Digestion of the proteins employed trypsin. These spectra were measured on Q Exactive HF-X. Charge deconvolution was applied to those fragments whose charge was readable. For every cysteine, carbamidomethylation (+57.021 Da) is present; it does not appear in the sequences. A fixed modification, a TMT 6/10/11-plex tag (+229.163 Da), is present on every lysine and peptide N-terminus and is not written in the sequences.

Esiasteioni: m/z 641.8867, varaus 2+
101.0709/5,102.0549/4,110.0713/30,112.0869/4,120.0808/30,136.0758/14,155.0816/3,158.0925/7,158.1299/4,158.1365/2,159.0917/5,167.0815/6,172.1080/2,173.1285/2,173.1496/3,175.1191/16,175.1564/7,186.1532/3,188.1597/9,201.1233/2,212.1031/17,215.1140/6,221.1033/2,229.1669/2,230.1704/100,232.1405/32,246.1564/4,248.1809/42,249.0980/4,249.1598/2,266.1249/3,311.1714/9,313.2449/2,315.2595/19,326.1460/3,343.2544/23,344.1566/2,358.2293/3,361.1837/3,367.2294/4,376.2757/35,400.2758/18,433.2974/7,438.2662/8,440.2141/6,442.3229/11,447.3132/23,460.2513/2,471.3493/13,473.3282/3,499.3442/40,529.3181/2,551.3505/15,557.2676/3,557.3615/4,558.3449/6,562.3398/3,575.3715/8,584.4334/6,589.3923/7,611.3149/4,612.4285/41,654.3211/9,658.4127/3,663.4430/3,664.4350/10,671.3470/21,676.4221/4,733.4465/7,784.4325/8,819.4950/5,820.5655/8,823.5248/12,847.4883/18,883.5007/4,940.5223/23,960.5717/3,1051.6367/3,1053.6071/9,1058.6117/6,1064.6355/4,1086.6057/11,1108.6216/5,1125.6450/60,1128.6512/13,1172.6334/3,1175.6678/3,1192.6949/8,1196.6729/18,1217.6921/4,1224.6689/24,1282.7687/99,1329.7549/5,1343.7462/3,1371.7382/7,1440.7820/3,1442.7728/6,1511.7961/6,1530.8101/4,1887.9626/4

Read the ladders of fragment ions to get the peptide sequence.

The precursor, m/z 641.8867 with charge state 2+, has neutral mass 1281.759 Da.

y ions: C-terminus first, starting mass water plus a proton (19.018):
y1 175.1191: +156.1013 = R
y2 232.1405: +57.0214 = G
y3 361.1837: +129.0432 = E
y4 460.2513: +99.0676 = V
y6 671.3470: +211.0957 = perhaps N + P (order unknown)
y7 784.4325: +113.0855 = L/I
y8 883.5007: +99.0682 = V
y9 940.5223: +57.0216 = G
Mass difference, last y ion to MH+: 342.24 = L/I with the terminal +229.16

b series, N-terminal end first, starting from the mass of a proton (1.007):
b1 343.2544: +342.2471 = L/I with the terminal +229.16
b2 400.2758: +57.0214 = G
b3 499.3442: +99.0684 = V
b4 612.4285: +113.0843 = L/I
b6 823.5248: +211.0963 = perhaps N + P (order unknown)
b8 1051.6367: +228.1119 = perhaps D + L/I, or E + V, or M + P (order unknown)
Taking water and the last b ion from MH+ leaves 213.12 = perhaps G + R, or N + V (order unknown)

Reading, N- to C-terminus: LGVL<211.0963>VEGR (unresolved stretches are given as masses). Mass does not tell L from I, so L stands for either.

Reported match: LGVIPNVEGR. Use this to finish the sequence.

211.0963 Da is PN, whose residues add up to 211.096.
Its calculated mass is 1281.761 Da, and the precursor gives 1281.759.

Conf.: near certain
Interpreted peaks:
mz,ion
175.1191,y1
232.1405,y2
361.1837,y3
460.2513,y4
671.3470,y6
784.4325,y7
883.5007,y8
940.5223,y9
343.2544,b1
400.2758,b2
499.3442,b3
612.4285,b4
823.5248,b6
1051.6367,b8
158.0925,y1-NH3
215.1140,y2-NH3
344.1566,y3-NH3
557.2676,y5-NH3
654.3211,y6-NH3
315.2595,a1
471.3493,a3
584.4334,a4
1282.7687,parent
311.1714,internal PNV
440.2141,internal PNVE
102.0549,imm(E)
112.0869,imm(R-NH3)
230.1704,whole tag